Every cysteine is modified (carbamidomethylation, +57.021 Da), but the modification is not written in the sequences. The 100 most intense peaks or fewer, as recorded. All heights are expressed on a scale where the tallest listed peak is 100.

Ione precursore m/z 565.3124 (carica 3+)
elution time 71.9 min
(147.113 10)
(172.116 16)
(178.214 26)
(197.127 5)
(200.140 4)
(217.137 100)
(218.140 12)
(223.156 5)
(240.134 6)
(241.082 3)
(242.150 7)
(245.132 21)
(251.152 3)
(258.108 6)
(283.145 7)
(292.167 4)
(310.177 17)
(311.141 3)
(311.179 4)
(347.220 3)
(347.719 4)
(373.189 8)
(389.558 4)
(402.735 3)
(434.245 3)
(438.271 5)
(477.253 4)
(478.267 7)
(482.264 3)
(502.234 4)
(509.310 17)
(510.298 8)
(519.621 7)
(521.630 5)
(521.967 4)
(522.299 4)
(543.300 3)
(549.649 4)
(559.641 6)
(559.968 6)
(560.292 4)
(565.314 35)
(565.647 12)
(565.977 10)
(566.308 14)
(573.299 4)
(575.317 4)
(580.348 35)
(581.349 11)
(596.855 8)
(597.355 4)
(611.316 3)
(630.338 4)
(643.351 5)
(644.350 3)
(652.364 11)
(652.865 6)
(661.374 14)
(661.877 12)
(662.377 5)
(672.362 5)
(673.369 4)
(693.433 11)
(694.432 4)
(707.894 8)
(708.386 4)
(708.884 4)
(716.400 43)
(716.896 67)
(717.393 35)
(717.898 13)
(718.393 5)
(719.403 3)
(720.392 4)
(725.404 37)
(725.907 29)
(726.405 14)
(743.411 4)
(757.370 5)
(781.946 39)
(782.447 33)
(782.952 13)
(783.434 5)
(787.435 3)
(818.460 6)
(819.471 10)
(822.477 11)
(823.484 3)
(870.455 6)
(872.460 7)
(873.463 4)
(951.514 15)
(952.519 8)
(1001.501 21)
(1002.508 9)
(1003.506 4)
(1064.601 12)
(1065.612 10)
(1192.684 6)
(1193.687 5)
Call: MLQEKIEEIAAKYK
Estimated confidence: near certain
Chemical formula: C76H128N18O23S
Explained intensity: 80%
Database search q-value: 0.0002
From protein: Complement C5 (C5, F7GHV1)
Location: 678-691
Taxon: Macaca mulatta
Observed mass: 1692.915 Da
Assignments: y1 at 147.113; int AK at 200.140; a2 at 217.137; a2 M+1 at 218.140; int LQ at 242.150; b2 at 245.132; int QE at 258.108; y2-H2O at 292.167; y2 at 310.177; y2 M+1 at 311.179; y6(2+) at 347.220; b3 at 373.189; y7-H2O(2+) at 402.735; y3 at 438.271; b4 at 502.234; y4 at 509.310; y13(3+) at 521.630; y13(3+) M+1 at 521.967; y13(3+) M+2 at 522.299; parent-NH3(3+) at 559.641; parent(3+) at 565.314; parent(3+) M+1 at 565.647; parent(3+) M+2 at 565.977; parent(3+) M+3 at 566.308; y5 at 580.348; y5 M+1 at 581.349; y10(2+) at 596.855; y10(2+) M+1 at 597.355; b5 at 630.338; y11-H2O(2+) at 652.364; y11-H2O(2+) M+1 at 652.865; y11(2+) at 661.374; y11(2+) M+1 at 661.877; y11(2+) M+2 at 662.377; y6 at 693.433; y6 M+1 at 694.432; y12-H2O(2+) at 716.400; y12-NH3(2+) at 716.896; y12-NH3(2+) M+1 at 717.393; y12-NH3(2+) M+2 at 717.898; y12-NH3(2+) M+3 at 718.393; y12(2+) at 725.404; y12(2+) M+1 at 725.907; y12(2+) M+2 at 726.405; b6 at 743.411; y13(2+) at 781.946; y13(2+) M+1 at 782.447; y13(2+) M+2 at 782.952; y7 at 822.477; y7 M+1 at 823.484; b7 at 872.460; b7 M+1 at 873.463; y8 at 951.514; y8 M+1 at 952.519; b8 at 1001.501; b8 M+1 at 1002.508; b8 M+2 at 1003.506; y9 at 1064.601; y9 M+1 at 1065.612; y10 at 1192.684; y10 M+1 at 1193.687

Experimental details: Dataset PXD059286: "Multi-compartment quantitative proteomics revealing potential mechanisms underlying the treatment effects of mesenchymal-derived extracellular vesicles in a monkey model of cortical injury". Source species: Macaca mulatta. Sample conditions: material: depleted plasma; health: cortical injury of primary motor cortex; time: 14 days after injury (before second infusion). For digestion, trypsin was used. Measured on Orbitrap Fusion Lumos (HCD).